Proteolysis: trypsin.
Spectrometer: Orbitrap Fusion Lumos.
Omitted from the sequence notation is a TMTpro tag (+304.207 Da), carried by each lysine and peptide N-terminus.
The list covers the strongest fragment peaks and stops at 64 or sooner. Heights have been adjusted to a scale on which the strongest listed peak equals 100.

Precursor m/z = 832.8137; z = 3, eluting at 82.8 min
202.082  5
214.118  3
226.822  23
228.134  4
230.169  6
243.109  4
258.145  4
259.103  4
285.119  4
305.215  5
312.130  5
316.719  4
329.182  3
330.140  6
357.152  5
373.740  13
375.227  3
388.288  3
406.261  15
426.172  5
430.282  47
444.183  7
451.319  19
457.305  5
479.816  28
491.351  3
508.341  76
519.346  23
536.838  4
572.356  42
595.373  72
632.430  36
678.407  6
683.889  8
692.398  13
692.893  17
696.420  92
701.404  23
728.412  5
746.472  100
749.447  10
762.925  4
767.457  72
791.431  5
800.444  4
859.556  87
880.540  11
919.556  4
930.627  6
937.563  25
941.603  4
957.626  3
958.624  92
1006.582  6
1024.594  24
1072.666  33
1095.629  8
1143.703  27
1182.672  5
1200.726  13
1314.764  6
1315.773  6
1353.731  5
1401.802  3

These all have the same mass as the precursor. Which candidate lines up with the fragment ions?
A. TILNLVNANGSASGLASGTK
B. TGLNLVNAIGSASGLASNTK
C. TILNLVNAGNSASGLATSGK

Option C.

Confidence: very high
Fragment annotation: 202.082: internal NS; 214.118: internal VN; 228.134: internal LN; 243.109: internal NAG; 258.145: internal SGL; 259.103: internal GNS; 305.215: intact tag; 329.182: internal ASGL; 330.140: internal AGNS; 357.152: internal NAGN; 375.227: y5-H2O++; 406.261: b1; 451.319: y1; 491.351: a2; 508.341: y2; 519.346: b2; 595.373: y3; 632.430: b3; 678.407: y4-H2O; 696.420: y4; 746.472: b4; 749.447: y5-H2O; 767.457: y5; 859.556: b5; 880.540: y6; 919.556: y7-H2O; 930.627: a6; 937.563: y7; 941.603: b6-NH3; 958.624: b6; 1006.582: y8-H2O; 1024.594: y8; 1072.666: b7; 1095.629: y9; 1143.703: b8; 1182.672: y10; 1200.726: b9; 1314.764: b10; 1315.773: b10 13C; 1353.731: y12; 1401.802: b11